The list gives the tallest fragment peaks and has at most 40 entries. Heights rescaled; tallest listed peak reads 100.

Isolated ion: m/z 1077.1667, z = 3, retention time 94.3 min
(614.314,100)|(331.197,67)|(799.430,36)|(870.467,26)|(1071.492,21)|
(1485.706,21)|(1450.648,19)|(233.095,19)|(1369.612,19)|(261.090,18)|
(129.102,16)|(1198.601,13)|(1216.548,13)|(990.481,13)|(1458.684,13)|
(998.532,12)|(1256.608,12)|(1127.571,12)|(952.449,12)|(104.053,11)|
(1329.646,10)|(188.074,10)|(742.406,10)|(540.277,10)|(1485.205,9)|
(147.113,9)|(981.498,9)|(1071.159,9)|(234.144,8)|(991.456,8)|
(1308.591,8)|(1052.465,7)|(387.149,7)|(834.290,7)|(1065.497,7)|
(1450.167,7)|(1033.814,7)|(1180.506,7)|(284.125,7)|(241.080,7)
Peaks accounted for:
m/z 147.113: y1
m/z 234.144: y2
m/z 331.197: y3
m/z 614.314: y6
m/z 742.406: y7
m/z 799.430: y8
m/z 870.467: y9
m/z 998.532: y10
m/z 1127.571: y11
m/z 1256.608: y12
m/z 1198.601: y21^2+
m/z 1485.205: y27^2+
m/z 261.090: b2
m/z 834.290: b8
m/z 1216.548: b11
m/z 1329.646: b12
m/z 1458.684: b13
m/z 1180.506: b20^2+
m/z 1308.591: b23^2+
m/z 129.102: y1-H2O
m/z 981.498: y10-NH3
m/z 233.095: a2
m/z 1071.159: p-H2O^3+
m/z 1071.492: p-NH3^3+
m/z 284.125: internal PGE
m/z 387.149: internal EQE
m/z 104.053: imm M
m/z 1485.706: y27^2+ isotope
Match: MEGGTENDLRILEQEEEEEQAGKPGEPSK
Confidence in the match: near certain, 99%
PTMs: none
Calculated mass: 3228.4728 Da
Error: +1.7 ppm
Bond coverage: 15 of 28
From protein: Serrate RNA effector molecule homolog (SRRT, Q9BXP5)
Location: 257-285
Order taken from the database: M1-E2, G3-D8, L9-I11, Q14-E17, P24-E26

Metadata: The sample analysed here came from Homo sapiens. Recorded for this sample: method: Q Exactive, LC-MS/MS. Protease: trypsin. Fragmentation by HCD.